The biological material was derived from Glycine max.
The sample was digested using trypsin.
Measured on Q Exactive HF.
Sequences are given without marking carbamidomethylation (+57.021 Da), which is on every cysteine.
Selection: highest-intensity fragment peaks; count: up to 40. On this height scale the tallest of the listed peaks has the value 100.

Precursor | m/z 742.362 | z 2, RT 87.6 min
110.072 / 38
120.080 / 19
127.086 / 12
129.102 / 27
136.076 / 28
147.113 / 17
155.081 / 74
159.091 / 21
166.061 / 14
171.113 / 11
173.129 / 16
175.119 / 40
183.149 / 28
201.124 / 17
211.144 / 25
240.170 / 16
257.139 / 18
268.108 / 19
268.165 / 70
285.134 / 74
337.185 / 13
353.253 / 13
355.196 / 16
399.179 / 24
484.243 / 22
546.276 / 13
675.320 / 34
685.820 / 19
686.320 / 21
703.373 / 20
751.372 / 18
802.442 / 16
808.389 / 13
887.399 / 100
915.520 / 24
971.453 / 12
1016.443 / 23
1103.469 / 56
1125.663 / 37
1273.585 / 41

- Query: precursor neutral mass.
  1482.709 Da; that is (m/z − 1.00728) times 2.

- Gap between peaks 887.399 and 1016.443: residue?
  The interval measures 129.044 and matches glutamate (E), residue mass 129.043.

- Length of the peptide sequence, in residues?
  Residue count: 13.

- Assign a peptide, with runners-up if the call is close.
  IPGLSEPDEQGWR
Confidence: confident, 99%

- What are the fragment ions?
  127.09 internal PG-CO
155.08 internal PG
159.09 imm W
171.11 internal GL
173.13 internal LS-CO
175.12 y1
183.15 a2
201.12 internal LS
211.14 b2
240.17 a3
268.17 b3
355.20 internal PGLS
484.24 internal PGLSE
546.28 y4
675.32 y5
685.82 y12^2
686.32 y12^2 isotope
887.40 y7
1016.44 y8
1103.47 y9
1273.59 y11

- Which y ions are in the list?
  y1, y4, y5, y7, y8, y9, y11 and y12.

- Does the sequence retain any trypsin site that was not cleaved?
  There are none.

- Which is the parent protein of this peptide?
  PsbP C-terminal domain-containing protein (LOC100800838, I1KAJ2), residues 93 to 105 (not unique: other genes encoding it, 2).

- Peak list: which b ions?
  b2 and b3.